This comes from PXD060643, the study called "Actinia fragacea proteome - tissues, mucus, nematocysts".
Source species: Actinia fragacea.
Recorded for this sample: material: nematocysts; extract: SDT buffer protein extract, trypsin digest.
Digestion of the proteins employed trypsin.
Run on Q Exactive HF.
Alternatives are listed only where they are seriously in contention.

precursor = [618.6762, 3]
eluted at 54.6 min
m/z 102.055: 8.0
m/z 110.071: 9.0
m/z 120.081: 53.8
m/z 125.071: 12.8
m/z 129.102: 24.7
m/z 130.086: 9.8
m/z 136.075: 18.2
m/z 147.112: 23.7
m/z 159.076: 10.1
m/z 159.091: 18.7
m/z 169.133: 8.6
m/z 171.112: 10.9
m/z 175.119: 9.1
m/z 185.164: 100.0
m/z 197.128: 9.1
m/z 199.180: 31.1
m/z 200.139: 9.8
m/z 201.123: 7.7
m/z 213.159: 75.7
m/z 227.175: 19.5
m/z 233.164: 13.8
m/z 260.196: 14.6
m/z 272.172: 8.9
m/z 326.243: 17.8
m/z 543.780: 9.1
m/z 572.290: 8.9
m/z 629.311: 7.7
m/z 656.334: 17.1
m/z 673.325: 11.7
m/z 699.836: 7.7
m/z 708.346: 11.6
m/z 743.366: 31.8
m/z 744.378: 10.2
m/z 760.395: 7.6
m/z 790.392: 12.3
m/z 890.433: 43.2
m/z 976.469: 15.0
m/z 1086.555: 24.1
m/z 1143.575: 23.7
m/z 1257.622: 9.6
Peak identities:
147.112 y1 +K
260.196 y2 +L
656.334 y6
743.366 y7 +S
890.433 y8 +F
1086.555 y10 +PV
543.780 y10^2
1143.575 y11 +G
572.290 y11^2
1257.622 y12 +N
629.311 y12^2
708.346 y14^2 +SA
213.159 b2 +VI
326.243 b3 +I
129.102 y1-H2O
130.086 y1-NH3
699.836 y14-NH3^2
185.164 a2
159.076 int SA
169.133 int PV-CO
197.128 int PV
199.180 int II-CO
201.123 int LS
227.175 int II
110.071 imm(H)
120.081 imm(F)
Peptide: VIILSANGPVFSSGHDLK (99%)
Mods: none
Mass error: +1.1 ppm
Bonds covered: 11 of 17
Protein match: Enoyl-CoA hydratase domain-containing protein 3, mitochondrial (LOC116288256, A0A6P8H669)
Protein positions: 81-98